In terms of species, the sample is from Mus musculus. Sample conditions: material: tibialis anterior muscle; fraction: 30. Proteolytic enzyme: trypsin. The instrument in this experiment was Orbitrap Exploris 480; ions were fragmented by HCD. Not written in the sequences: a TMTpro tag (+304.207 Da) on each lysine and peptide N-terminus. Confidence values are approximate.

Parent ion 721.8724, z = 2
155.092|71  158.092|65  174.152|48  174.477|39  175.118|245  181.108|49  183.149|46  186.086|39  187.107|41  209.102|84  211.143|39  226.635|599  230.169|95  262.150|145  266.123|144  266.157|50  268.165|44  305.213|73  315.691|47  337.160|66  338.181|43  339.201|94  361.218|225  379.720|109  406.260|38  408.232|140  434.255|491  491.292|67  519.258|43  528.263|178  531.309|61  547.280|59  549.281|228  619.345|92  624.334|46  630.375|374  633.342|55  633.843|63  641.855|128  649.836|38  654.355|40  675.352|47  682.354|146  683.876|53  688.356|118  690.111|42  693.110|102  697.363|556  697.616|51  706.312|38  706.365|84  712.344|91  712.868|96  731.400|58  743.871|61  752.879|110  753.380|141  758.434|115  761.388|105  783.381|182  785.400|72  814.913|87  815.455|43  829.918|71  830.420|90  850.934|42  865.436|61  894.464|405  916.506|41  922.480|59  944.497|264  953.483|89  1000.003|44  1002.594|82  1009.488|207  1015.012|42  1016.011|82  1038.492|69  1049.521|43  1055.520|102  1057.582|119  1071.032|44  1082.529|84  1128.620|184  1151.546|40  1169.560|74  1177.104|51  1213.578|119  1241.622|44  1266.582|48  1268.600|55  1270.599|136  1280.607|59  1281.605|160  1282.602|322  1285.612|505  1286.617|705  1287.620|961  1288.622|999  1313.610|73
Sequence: EDYALGESVR [99%]
Modified residues: only the fixed ones | Share of listed intensity explained: 20% | Bonds covered: 9 of 9 | Source protein: E3 ubiquitin-protein ligase RNF126 (Rnf126, Q91YL2) | Position in protein: 236-245 | Order not fixed by the main ion series: none
Identified fragments: {"y1-17": 158.092, "y1": 175.118, "intact tag": 305.213, "y3": 361.218, "a1": 406.260, "b1": 434.255, "y5": 547.280, "b2": 549.281, "b3": 712.344, "p-18^2+": 712.868, "y7": 731.400, "b4": 783.381, "y8": 894.464, "b6": 953.483, "y9": 1009.488, "b7": 1082.529, "b8-18": 1151.546, "b8": 1169.560}